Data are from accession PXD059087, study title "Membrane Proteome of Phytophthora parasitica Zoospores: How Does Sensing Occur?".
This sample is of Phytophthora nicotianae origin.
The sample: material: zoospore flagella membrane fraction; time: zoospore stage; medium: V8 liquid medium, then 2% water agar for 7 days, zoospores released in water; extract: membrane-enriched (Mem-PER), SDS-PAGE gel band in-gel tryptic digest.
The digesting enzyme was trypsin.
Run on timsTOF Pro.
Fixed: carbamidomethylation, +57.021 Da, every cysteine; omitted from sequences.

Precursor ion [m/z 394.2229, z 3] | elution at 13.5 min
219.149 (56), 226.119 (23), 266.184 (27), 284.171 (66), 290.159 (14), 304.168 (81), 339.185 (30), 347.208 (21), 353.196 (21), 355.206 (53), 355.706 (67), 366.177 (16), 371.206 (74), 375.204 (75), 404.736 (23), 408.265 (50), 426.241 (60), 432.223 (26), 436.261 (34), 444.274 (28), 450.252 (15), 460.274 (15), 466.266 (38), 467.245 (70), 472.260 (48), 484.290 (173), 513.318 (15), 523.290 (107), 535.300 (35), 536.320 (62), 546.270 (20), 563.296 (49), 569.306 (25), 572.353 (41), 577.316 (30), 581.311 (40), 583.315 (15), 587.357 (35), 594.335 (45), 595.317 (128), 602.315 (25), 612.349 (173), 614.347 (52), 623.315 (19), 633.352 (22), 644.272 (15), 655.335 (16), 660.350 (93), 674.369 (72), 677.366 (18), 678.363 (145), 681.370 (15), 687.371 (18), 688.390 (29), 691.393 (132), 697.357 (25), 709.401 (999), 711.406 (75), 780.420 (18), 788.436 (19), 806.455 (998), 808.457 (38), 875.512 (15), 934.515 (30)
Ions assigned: 219.149 [a2+]; 226.119 [int. PQ]; 284.171 [y2+]; 304.168 [b3+]; 347.208 [a4+]; 353.196 [y3-H2O+]; 355.206 [y6++]; 371.206 [y3+]; 375.204 [b4+]; 472.260 [b5+]; 484.290 [y4+]; 523.290 [int. PPQLS]; 563.296 [int. PQLSH]; 569.306 [b6+]; 594.335 [y5-H2O+]; 595.317 [y5-NH3+]; 612.349 [y5+]; 660.350 [int. PPQLSH]; 691.393 [y6-H2O+]; 709.401 [y6+]; 788.436 [y7-H2O+]; 806.455 [y7+]; 934.515 [y9+]
ID: FVGAPPQLSHK
Assignment confidence: 99%
PTMs: none; Share of listed intensity explained: 71%; Cleavages seen: 8 of 10